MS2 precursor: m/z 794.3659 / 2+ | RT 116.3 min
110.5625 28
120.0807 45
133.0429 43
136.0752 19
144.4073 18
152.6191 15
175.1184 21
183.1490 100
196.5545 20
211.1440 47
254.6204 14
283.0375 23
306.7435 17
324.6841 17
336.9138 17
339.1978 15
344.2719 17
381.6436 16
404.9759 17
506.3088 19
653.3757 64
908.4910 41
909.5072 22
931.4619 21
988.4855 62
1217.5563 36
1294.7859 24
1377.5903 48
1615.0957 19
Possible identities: {"PLC[Carbamidomethyl]NDGYDFAFIR": "99%"}
PTMs: carbamidomethylation on C3; Precursor error: -1.0 ppm; Share of listed intensity explained: 61%; Bonds covered: 7 of 12; From protein: Si:ch1073-126c3.2 (si:ch1073-126c3.2, A0A671X3Y0); Position in protein: 154-166; Species: Sparus aurata
Peak annotations: 120.0807 is F immonium, 133.0429 is C(cam) immonium, 136.0752 is Y immonium, 175.1184 is y1, 183.1490 is a2, 211.1440 is b2, 506.3088 is y4, 653.3757 is y5, 931.4619 is y7, 988.4855 is y8, 1217.5563 is y10, 1377.5903 is y11

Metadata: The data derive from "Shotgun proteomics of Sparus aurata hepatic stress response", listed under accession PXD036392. The specimen is from Sparus aurata. Experimental condition: material: liver; trial: net handling; time: 45 days. Proteolysis: trypsin. Analysis was carried out on Q Exactive.